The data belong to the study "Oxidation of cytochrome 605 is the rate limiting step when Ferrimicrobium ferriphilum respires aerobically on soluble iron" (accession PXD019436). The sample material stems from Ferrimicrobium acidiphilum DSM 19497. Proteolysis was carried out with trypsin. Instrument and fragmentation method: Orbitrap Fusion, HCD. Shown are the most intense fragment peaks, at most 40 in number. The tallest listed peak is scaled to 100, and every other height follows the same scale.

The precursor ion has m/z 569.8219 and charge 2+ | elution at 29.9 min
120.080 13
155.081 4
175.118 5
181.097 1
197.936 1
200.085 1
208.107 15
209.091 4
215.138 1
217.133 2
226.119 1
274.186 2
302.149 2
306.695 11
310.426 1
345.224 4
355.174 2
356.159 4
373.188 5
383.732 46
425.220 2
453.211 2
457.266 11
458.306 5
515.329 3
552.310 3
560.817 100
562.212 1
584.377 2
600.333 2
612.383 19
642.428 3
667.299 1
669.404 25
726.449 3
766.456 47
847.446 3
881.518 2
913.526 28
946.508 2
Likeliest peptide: QPFPGPGLAVR
Match probability: 99%
Chemical formula: C53H83N15O13; Precursor mass error: -0.2 ppm; Backbone bonds with an ion: 9 of 10; Species: Ferrimicrobium acidiphilum; Precursor neutral mass: 1137.629 Da; Stretches of unproven order: Q1-P2
Peak annotations: 120.080 [immonium F]; 155.081 [internal-PG]; 175.118 [y1+]; 208.107 [b2-H2O+]; 209.091 [b2-NH3+]; 226.119 [b2+]; 274.186 [y2+]; 302.149 [internal-FPG]; 306.695 [y6++]; 345.224 [y3+]; 355.174 [b3-H2O+]; 356.159 [b3-NH3+]; 373.188 [b3+]; 383.732 [y8++]; 453.211 [b4-NH3+]; 457.266 [y9++]; 458.306 [y4+]; 515.329 [y5+]; 560.817 [parent-H2O++]; 612.383 [y6+]; 669.404 [y7+]; 766.456 [y8+]; 847.446 [b9-H2O+]; 913.526 [y9+]; 946.508 [b10-H2O+]